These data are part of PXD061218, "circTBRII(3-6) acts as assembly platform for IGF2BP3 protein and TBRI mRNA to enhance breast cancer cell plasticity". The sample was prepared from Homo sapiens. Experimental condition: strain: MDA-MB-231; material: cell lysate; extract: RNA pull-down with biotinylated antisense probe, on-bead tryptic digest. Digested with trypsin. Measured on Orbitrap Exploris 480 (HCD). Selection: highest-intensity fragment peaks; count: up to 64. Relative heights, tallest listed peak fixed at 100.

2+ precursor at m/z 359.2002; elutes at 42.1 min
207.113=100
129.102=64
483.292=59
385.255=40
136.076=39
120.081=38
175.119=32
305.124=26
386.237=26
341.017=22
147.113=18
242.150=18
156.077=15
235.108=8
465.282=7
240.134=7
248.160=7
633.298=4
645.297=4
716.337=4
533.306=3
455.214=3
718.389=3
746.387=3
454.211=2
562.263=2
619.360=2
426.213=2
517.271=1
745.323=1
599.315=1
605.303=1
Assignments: 147.113: y1+ +K; 386.237: y4+ +PAA; 483.292: y5+ +P; 242.150: y5++; 235.108: b2+ +SF; 129.102: y1-H2O+; 207.113: a2+; 240.134: int PAA; 120.081: imm(F)
Proposed peptide: SFPPAAK, fair, 80%; else something unlisted, speculative, 20%